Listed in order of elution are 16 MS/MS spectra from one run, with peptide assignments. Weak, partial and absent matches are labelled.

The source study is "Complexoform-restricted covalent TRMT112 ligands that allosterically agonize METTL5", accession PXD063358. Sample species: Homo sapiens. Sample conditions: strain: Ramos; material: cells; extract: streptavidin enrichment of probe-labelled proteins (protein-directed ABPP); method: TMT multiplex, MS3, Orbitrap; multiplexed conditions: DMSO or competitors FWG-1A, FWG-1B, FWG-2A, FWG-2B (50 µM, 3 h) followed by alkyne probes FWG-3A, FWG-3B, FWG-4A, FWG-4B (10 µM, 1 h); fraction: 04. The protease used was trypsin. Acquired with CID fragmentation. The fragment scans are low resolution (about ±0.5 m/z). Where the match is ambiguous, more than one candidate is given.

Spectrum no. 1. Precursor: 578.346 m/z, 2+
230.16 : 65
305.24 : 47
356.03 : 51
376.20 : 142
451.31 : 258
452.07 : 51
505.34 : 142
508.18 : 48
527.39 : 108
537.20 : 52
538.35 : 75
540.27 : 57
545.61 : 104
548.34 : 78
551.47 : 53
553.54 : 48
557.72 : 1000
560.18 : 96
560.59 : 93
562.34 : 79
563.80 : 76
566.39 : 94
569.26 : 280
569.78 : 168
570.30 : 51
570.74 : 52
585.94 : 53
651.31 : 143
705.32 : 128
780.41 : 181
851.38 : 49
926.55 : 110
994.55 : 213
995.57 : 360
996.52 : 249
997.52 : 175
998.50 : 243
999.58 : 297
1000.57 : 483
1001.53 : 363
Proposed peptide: no confident match

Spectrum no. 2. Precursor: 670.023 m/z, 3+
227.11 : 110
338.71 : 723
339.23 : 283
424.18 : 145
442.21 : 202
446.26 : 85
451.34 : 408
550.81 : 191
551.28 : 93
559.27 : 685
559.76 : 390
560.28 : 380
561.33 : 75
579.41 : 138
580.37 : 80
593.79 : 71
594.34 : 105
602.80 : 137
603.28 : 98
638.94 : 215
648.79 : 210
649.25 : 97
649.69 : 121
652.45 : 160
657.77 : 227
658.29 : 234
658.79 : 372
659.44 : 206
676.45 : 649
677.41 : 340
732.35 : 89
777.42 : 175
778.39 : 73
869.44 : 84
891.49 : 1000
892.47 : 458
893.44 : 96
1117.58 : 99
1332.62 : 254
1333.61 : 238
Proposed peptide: (tmtpro)-SQQENPESQPQK(tmtpro)
Conf.: secure, 99%
Assigned peaks:
y3^2	338.71
y5^2 or b5^2	446.26
y1	451.34
b7^2 or y7^2	559.27
y2	579.41
b8-18^2	593.79
b8^2	602.80
b9-18^2	657.77
y3	676.45
y3 iso1	677.41
b4	777.42
b4 iso1	778.39
y5 or b5	891.49
b7 or y7	1117.58
b9	1332.62
b9 iso1	1333.61

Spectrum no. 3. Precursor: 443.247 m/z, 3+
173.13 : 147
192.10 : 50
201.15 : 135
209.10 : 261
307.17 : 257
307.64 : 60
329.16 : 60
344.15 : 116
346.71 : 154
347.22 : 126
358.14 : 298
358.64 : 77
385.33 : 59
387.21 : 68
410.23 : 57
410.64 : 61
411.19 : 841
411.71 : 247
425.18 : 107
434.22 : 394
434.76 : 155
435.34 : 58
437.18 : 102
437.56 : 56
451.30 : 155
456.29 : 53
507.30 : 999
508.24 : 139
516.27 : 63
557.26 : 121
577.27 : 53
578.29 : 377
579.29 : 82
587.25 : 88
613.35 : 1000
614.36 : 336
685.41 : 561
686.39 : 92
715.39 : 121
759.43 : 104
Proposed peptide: (tmtpro)-SDAHPELVR
Conf.: probable, 85%
Assigned peaks:
b4^2	358.14
y3	387.21
y7^2	411.19
precursor-18^3	437.56
b2	507.30
b2 iso1	508.24
y4	516.27
b8^2	577.27
b3	578.29
b3 iso1	579.29
y5	613.35
y5 iso1	614.36
b4	715.39

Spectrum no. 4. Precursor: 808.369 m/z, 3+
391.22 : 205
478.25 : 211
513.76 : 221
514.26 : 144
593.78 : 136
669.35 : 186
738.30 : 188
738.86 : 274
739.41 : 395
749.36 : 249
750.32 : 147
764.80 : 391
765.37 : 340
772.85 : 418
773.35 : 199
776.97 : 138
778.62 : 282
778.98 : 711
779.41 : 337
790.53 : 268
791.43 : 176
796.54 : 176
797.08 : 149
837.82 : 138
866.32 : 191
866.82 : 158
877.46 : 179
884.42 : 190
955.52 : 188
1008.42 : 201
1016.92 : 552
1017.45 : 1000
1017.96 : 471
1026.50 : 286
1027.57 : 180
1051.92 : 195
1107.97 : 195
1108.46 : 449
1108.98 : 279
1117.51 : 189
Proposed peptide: (tmtpro)-GGSYSQAAC(cam)SDSAQGSDVSLTA
Conf.: probable, 90%
Assigned peaks:
y4	391.22
a3 or b7^2	478.25
b4	669.35
b12^2 or b5-18	738.30
y8	749.36
y8 iso1	750.32
b13-18^2	764.80
b14^2	837.82
b15^2	866.82
y9	877.46
b6	884.42
b7	955.52
b18^2	1017.45
b8	1026.50
b8 iso1	1027.57
b20-18^2	1107.97

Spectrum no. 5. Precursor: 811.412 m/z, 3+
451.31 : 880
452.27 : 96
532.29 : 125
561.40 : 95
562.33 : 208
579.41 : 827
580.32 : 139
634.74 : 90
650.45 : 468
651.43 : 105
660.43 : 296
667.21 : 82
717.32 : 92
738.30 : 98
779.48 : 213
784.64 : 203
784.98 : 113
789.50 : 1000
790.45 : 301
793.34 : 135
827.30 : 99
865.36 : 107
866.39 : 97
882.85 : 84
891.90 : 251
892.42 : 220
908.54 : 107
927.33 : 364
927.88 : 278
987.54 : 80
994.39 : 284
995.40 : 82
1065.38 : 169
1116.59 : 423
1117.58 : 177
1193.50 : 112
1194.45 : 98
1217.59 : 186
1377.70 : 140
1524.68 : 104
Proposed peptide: (tmtpro)-NIQEPTETC(cam)FEEAQK(tmtpro)
Conf.: secure, 99%
Assigned peaks:
y1	451.31
y1 iso1	452.27
b2	532.29
y2-18	561.40
y2-17	562.33
y2	579.41
y2 iso1	580.32
y3	650.45
y3 iso1	651.43
b3	660.43
y4	779.48
b4	789.50
b4 iso1	790.45
b11^2	827.30
b12-18^2	882.85
b12^2	891.90
y5	908.54
b13^2	927.33
b6	987.54
b7	1116.59
b7 iso1	1117.58
b8	1217.59
b9	1377.70
b10	1524.68

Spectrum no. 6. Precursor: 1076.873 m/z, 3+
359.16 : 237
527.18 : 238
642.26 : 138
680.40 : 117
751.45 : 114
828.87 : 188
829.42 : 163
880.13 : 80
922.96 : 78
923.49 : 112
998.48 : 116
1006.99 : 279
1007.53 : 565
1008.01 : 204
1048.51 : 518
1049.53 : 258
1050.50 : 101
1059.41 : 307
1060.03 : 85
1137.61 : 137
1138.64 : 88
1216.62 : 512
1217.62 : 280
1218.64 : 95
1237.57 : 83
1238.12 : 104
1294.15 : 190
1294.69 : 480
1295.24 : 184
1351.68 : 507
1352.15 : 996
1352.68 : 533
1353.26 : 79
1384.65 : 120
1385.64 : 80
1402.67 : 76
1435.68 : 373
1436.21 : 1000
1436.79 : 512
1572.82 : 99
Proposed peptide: (tmtpro)-SLNGGDEAPAPASTPQEDK(tmtpro)LDPAPEN
Conf.: probable, 90%
Assigned peaks:
y3	359.16
y5	527.18
y6	642.26
y12^2	828.87
y14^2	922.96
y16-17^2 or y16-18^2	998.48
y16^2	1006.99
b8	1048.51
b8 iso1	1049.53
b10	1216.62
b10 iso1	1217.62
b19^2	1238.12
b20^2	1294.15
b21^2	1352.15
b12	1384.65
b12 iso1	1385.64
b23^2	1436.21
b14	1572.82

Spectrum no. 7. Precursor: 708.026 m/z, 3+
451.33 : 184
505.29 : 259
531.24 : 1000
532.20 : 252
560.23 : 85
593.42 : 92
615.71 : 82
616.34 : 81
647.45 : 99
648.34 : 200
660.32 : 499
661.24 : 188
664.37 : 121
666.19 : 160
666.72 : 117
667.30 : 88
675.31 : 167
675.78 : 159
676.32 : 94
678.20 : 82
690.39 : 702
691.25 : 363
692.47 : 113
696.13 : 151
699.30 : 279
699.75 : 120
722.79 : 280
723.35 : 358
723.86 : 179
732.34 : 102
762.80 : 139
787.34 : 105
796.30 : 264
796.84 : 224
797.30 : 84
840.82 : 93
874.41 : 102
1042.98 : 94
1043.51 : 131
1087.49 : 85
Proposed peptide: (tmtpro)-TVPIDDSSETLEPVC(cam)R
Conf.: probable, 90%
Assigned peaks:
b2	505.29
y4	531.24
y4 iso1	532.20
b8^2	560.23
y5	660.32
y5 iso1	661.24
b10^2	675.31
b12^2	796.30
y7	874.41

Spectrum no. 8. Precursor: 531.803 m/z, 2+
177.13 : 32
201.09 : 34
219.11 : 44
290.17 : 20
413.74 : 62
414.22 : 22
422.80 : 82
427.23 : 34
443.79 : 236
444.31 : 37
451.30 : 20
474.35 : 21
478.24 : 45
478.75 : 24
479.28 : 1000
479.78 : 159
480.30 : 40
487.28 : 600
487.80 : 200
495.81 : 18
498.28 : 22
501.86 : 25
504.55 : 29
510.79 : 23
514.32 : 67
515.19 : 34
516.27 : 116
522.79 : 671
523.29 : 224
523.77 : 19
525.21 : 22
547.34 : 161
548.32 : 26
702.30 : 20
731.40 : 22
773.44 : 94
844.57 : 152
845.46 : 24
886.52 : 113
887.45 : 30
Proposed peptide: unassigned

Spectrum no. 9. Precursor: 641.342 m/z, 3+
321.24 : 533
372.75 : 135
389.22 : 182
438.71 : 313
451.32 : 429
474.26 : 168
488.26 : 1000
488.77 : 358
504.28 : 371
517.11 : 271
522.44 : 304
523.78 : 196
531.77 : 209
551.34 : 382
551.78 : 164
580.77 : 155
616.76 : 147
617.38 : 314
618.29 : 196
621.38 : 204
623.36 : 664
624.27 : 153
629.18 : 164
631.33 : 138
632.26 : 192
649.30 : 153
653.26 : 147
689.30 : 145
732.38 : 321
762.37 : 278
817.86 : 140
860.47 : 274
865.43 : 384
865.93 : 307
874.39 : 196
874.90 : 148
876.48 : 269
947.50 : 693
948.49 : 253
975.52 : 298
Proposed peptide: (tmtpro)-EQSLNVSQDLDTIR
Conf.: secure, 99%
Assigned peaks:
y3	389.22
y8^2	474.26
y4	504.28
y9^2	523.78
b7^2	531.77
y10^2	580.77
y5	617.38
a3	621.38
b3-18	631.33
b3-17	632.26
b3	649.30
b9^2	653.26
y6	732.38
b4	762.37
b12^2	817.86
y7	860.47
b13-18^2	865.43
b13^2	874.39
b5	876.48
y8	947.50
y8 iso1	948.49
b6	975.52

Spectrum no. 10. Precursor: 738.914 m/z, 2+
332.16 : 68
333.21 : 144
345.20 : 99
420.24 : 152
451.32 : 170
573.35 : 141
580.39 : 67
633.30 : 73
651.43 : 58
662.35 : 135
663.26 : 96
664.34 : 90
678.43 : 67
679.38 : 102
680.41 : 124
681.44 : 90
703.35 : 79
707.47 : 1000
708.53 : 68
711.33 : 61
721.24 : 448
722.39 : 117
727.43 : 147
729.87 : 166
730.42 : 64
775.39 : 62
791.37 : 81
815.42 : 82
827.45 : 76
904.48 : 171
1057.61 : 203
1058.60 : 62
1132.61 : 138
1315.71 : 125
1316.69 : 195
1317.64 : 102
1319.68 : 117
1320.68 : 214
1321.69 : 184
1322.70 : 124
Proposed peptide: (tmtpro)-DLEIEVEGLR
Conf.: secure, 99%
Assigned peaks:
y3	345.20
b1	420.24
y5	573.35
b3	662.35
precursor-18^2	729.87
b4	775.39
y7	815.42
b5	904.48
y9	1057.61
y9 iso1	1058.60
b7	1132.61

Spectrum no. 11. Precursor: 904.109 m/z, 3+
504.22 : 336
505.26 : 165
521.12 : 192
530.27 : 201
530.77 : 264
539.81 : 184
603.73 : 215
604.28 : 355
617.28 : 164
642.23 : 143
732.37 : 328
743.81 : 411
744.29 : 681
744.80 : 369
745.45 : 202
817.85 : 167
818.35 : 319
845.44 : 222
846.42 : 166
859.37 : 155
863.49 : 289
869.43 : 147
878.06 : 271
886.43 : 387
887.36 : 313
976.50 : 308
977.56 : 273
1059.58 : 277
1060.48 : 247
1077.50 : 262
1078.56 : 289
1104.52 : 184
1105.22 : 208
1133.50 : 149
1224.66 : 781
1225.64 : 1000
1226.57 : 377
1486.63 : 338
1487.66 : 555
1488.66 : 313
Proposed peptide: (tmtpro)-LDGGTDITFPDGDQELDLGSAGGR
Conf.: probable, 90%
Assigned peaks:
y6	504.22
y7	617.28
y8	732.37
y15^2	744.29
y16^2	817.85
y9	845.44
b6	863.49
b7	976.50
b8-18	1059.58
b8	1077.50
b18^2	1104.52
b9	1224.66
y15	1486.63

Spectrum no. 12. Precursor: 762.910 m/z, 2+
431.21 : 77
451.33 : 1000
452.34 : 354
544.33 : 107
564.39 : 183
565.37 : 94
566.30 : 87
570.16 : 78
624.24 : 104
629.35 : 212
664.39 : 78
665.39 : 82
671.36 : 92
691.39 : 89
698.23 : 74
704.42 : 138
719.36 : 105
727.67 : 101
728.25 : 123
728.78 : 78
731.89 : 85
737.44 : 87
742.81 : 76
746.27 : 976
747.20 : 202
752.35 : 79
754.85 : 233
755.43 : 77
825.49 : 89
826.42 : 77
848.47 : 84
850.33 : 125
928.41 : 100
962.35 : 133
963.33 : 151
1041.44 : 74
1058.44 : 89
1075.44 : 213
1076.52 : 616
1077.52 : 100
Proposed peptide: unidentified

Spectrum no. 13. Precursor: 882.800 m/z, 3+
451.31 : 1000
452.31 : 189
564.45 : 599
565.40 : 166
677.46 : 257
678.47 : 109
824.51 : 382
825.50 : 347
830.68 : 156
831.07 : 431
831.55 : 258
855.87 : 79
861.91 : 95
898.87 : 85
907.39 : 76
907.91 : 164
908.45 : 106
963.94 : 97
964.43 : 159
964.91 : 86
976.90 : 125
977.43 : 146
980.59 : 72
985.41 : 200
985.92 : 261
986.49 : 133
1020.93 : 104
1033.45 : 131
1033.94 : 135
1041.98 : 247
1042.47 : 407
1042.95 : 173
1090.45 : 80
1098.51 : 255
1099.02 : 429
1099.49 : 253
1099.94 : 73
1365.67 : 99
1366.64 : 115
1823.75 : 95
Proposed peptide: no peptide assigned

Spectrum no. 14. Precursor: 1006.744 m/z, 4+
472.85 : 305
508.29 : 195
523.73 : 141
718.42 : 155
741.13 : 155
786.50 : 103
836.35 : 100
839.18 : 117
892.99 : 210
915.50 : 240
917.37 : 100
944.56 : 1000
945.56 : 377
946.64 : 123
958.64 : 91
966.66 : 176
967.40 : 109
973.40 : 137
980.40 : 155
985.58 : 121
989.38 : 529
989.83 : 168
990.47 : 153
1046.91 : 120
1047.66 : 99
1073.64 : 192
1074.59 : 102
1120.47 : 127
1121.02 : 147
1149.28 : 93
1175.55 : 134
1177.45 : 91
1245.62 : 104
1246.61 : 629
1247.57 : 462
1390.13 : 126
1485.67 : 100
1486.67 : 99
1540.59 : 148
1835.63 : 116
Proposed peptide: (tmtpro)-AAPLEEMEAPAADAIM(ox)SPEEELDGYEPEPLGK(tmtpro)
Conf.: probable, 90%
Assigned peaks:
y6^2	472.85
y2	508.29
b7^2	523.73
y4	718.42
b5	786.50
b15^2	892.99
b6	915.50
y6	944.56
y6 iso1	945.56
b16^2	966.66
y16^2	1046.91
y7	1073.64
y7 iso1	1074.59
y17^2	1121.02
b8	1175.55
y18^2	1177.45
b9	1246.61
b9 iso1	1247.57
y23^2	1390.13
b12	1485.67
b12 iso1	1486.67
b26^2	1540.59

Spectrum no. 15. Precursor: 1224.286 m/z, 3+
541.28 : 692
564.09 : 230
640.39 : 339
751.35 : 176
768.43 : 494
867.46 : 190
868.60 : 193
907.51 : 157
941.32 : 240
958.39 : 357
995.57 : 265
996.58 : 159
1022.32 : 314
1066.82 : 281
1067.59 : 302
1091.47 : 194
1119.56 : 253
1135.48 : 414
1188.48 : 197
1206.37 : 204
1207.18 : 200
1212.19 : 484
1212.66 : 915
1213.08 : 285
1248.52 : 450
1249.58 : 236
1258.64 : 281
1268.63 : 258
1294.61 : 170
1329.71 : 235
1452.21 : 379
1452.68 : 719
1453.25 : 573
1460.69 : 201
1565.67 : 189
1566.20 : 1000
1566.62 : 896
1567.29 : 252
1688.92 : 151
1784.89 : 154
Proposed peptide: (ac)-MENM(ox)AEEELLPLEK(tmtpro)EEVEVAQVQVPTPAR
Conf.: uncertain, 55%
Runners-up: (ac)-M(ox)ENMAEEELLPLEK(tmtpro)EEVEVAQVQVPTPAR, outside chance, 35%
The site of the modification is ambiguous.
Assigned peaks (best match):
y5	541.28
b4	564.09
y6	640.39
y7-17	751.35
y7	768.43
y8	867.46
y9	995.57
y9 iso1	996.58
b8	1022.32
b9	1135.48
y19^2	1212.66
b10	1248.52
b10 iso1	1249.58
y20^2	1268.63
b20-18^2	1329.71
b22^2	1452.68
b24^2	1566.20

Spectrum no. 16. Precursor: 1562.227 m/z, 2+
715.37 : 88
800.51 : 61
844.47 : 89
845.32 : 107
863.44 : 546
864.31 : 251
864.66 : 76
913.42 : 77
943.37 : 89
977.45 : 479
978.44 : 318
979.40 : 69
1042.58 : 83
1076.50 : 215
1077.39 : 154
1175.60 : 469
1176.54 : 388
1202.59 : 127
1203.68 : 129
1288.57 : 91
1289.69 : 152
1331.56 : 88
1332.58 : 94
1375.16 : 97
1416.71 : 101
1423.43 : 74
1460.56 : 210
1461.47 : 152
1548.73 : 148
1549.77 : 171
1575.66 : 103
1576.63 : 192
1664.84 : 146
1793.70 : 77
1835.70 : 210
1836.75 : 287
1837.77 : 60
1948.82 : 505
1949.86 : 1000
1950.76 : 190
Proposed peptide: (tmtpro)-GSTEGSESYEEDPYLVVNPNYLLED
Conf.: probable, 90%
Assigned peaks:
y7-18	845.32
y7	863.44
y7 iso1	864.31
y8	977.45
y8 iso1	978.44
y9	1076.50
y9 iso1	1077.39
y10	1175.60
y10 iso1	1176.54
b9	1202.59
y11	1288.57
b10	1331.56
b11	1460.56
b11 iso1	1461.47
y13	1548.73
y13 iso1	1549.77
b12	1575.66
b14	1835.70
b14 iso1	1836.75
b15	1948.82